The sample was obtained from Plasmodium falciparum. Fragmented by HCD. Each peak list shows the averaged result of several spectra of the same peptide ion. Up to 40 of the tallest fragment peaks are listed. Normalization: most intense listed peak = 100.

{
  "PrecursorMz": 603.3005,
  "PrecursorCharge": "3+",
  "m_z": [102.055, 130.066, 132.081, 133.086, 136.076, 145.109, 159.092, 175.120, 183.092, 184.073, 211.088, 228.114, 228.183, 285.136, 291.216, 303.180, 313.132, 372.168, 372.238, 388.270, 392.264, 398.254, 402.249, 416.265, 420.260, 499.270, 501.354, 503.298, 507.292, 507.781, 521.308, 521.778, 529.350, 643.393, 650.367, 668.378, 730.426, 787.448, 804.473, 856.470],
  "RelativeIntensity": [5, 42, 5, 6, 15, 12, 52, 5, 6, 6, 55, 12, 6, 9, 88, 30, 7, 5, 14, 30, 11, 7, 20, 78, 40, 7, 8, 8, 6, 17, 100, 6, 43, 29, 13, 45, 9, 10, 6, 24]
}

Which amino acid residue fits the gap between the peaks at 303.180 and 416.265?
The interval measures 113.085 and matches leucine or isoleucine (L/I), residue mass 113.084.

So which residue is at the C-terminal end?
Lysine, symbol K.

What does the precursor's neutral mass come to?
With 1.00728 as the proton mass, (m/z − 1.00728) × 3 = 1806.880 Da.

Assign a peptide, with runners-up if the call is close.
[+144.1021]-GTIINSGS[+79.9663]WFTEK[+144.1021]
Confidence in the match: high

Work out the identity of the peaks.
immonium E (102.055); tag ion (145.109); immonium W (159.092); y1 (291.216); b2 (303.180); a3 (388.270); b3-H2O (398.254); y2-H2O (402.249); b3 (416.265); y2 (420.260); a4 (501.354); y3-H2O (503.298); y3 (521.308); b4 (529.350); b5 (643.393); y4-H2O (650.367); y4 (668.378); b6 (730.426); b7 (787.448); b8-H3PO4 (856.470)

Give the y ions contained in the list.
y1, y2, y3 and y4.

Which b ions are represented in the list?
b2, b3, b4, b5, b6 and b7.

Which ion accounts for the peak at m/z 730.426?
Ion b6 is the peak at m/z 730.426: the first 6 residues (GTIINS), charge 1+.